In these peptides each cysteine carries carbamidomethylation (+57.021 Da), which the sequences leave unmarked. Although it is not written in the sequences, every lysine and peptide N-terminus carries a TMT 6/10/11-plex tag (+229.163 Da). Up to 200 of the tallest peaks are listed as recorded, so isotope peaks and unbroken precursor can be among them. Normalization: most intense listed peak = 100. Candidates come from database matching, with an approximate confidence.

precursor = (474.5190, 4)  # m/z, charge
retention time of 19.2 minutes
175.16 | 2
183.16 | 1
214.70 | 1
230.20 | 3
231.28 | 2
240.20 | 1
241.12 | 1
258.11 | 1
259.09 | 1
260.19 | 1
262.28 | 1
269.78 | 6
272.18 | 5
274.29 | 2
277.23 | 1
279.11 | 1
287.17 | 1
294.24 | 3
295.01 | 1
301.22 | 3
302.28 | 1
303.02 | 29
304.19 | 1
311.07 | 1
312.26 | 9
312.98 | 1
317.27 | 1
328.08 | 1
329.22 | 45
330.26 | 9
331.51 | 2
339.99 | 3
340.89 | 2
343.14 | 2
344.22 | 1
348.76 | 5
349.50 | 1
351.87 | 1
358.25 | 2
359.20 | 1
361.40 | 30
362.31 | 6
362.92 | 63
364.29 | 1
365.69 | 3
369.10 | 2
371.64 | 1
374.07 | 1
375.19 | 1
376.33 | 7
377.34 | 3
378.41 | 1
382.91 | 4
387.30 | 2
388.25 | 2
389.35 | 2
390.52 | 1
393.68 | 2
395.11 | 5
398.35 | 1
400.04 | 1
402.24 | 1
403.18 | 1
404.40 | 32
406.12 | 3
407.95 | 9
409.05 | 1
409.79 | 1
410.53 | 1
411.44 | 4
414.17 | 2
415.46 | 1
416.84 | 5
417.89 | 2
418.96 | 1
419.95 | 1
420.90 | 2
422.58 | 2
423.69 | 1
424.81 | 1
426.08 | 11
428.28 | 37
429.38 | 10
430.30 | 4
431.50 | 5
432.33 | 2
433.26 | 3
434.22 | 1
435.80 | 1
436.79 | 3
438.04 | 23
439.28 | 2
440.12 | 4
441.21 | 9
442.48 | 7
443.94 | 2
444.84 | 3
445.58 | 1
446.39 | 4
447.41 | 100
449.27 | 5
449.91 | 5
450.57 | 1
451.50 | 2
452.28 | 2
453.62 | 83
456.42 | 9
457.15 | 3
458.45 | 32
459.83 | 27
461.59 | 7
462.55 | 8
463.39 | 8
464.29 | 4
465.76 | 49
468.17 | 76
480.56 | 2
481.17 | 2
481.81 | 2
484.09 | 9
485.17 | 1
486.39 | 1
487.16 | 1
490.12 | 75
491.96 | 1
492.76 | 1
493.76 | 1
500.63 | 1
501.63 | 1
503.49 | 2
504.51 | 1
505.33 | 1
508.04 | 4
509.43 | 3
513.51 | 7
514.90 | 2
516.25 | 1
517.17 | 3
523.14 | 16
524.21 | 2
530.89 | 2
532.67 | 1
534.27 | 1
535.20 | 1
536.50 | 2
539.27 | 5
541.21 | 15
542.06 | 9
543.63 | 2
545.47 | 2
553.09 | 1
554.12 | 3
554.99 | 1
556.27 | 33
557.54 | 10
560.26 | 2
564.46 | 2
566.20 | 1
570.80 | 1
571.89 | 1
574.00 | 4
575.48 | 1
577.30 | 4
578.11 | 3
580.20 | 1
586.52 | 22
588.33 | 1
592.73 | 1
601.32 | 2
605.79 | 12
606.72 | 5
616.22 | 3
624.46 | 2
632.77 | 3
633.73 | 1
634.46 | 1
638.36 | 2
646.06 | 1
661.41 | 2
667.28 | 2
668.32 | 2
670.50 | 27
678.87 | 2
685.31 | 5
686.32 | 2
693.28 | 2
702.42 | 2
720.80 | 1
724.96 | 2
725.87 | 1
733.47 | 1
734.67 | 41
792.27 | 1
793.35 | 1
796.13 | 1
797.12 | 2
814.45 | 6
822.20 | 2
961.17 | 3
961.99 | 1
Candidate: KHPLM[Oxidation]EEQVGPR
Confidence: secure
Molecular formula: C77[13C]8H141N21[15N]2O23S; Calculated monoisotopic mass: 1894.0500 Da; Share of listed intensity explained: 48%; Bonds covered: 9 of 11; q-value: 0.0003; Protein: Semaphorin-4C (SEMA4C, Q9C0C4); Protein's organism: Homo sapiens; Neutral mass: 1894.047 Da
Marked peaks: 175.16 y1, 272.18 y2, 312.26 y3-NH3, 329.22 y3, 362.92 b2++, 404.40 b6+++, 407.95 y7++, 428.28 y4, 429.38 y4 isotope, 447.41 b7+++, 468.17 b4++, 490.12 b8+++, 523.14 b9+++, 541.21 b5++, 556.27 y5, 586.52 y10++, 605.79 b6++, 670.50 b7++, 685.31 y6, 686.32 y6 isotope, 734.67 b8++, 814.45 y7

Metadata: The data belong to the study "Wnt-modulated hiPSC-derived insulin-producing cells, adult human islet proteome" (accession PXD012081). organism=Homo sapiens. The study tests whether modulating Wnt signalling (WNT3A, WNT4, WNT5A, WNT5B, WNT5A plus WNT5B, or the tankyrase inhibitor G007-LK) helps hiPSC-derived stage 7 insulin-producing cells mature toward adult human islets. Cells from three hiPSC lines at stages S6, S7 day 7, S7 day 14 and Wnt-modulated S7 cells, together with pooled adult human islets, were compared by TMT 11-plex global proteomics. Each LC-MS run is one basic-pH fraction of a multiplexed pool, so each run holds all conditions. Conditions of this sample: run type: fraction series; material: hiPSC-derived pancreatic endocrine cells and adult pancreatic islets (mixed in TMT pool); extract: basic pH reversed-phase peptide fraction. The sample was digested using trypsin. Mass spectrometer Orbitrap Fusion, fragmentation CID. Fragment m/z values are accurate only to about 0.5.